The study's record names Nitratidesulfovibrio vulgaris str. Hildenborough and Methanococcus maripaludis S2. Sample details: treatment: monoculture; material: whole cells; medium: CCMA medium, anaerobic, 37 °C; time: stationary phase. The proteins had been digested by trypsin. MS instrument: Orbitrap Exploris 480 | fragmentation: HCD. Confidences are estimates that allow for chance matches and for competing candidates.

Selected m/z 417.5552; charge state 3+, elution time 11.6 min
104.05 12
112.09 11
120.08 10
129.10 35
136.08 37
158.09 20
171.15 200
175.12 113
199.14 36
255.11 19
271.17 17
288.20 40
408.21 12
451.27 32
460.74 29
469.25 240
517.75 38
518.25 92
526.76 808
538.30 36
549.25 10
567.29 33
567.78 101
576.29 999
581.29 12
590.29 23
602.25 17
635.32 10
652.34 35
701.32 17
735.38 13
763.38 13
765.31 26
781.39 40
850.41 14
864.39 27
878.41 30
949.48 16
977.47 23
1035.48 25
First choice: VVDRENSYIR
Reliability: almost certain, 99%
Mods: none
Precursor error: +1.8 ppm
Matched intensity: 90%
Bonds covered: 9 of 9
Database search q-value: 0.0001
Protein: Polyferredoxin (ehbK, Q6LWT2)
Residues: 415-424
Organism: Methanococcus maripaludis
Neutral mass: 1249.644 Da
Residues whose order the peaks leave open: none
Matched peaks: imm. R-NH3 (112.09) | imm. Y (136.08) | y1-NH3 (158.09) | a2 (171.15) | y1 (175.12) | b2 (199.14) | y2-NH3 (271.17) | y2 (288.20) | y3 (451.27) | y7-NH3++ (460.74) | y7++ (469.25) | y8-H2O++ (517.75) | y8-NH3++ (518.25) | y8++ (526.76) | y4 (538.30) | y9-H2O++ (567.29) | y9-NH3++ (567.78) | y9++ (576.29) | y5 (652.34) | y6-H2O (763.38) | y6 (781.39) | y8-NH3 (1035.48)